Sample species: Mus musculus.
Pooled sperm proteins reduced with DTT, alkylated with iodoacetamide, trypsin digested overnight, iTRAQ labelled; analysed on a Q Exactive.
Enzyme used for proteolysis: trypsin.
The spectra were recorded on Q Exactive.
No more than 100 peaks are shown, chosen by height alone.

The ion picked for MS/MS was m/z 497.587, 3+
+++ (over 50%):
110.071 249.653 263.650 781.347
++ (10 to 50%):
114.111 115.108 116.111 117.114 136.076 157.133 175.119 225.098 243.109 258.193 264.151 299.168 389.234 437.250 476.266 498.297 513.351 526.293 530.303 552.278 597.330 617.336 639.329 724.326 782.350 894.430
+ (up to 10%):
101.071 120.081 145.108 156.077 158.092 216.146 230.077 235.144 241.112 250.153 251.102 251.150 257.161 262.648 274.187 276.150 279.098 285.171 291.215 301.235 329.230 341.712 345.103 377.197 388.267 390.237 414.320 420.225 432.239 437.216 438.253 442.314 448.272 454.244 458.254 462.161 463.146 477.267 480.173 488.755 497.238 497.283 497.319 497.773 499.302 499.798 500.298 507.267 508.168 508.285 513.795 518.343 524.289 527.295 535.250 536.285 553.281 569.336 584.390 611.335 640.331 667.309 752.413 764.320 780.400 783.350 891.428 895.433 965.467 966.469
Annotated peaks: y1+ 175.119, y2+ 274.187, y3+ 437.250, y4+ 552.278, y5+ 667.309, y6+ 724.326, y7+ 781.347, y8+ 894.430, y9+ 965.467, b1+ 258.193, b2+ 389.234, b3+ 526.293, b3++ 263.650, b4+ 597.330, b4++ 299.168, y1-NH3+ 158.092, y2-NH3+ 257.161, y3-NH3+ 420.225, y4-NH3+ 535.250, y7-NH3+ 764.320, b3-H2O+ 508.285, a4+ 569.336, int(GGD) 230.077, int(DY-CO) 251.102, int(DY) 279.098, int(GGDD) 345.103, immonium H 110.071, immonium Y 136.076, cleaved tag 145.108, reporter ion 114.111, reporter ion 115.108, reporter ion 116.111, reporter ion 117.114, b3++ isotope 264.151, b2+ isotope 390.237, y3+ isotope 438.253, b3+ isotope 527.295, y4+ isotope 553.281, y7+ isotope 782.350, y7+ 2nd isotope 783.350, y8+ isotope 895.433, y9+ isotope 966.469
Call: (itraq4)-LMHAIGGDDYVR - 0.99
Mods: an iTRAQ 4-plex tag on the N-terminus
Theoretical neutral mass: 1489.7469 Da
Share of listed intensity explained: 65%
Bonds covered: 11 of 11
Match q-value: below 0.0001
From protein: Prenylcysteine oxidase 1 (Pcyox1, Q9CQF9)
Position in protein: 182-193
Protein's organism: Mus musculus
Neutral mass: 1489.739 Da
Residues the ladder does not order: none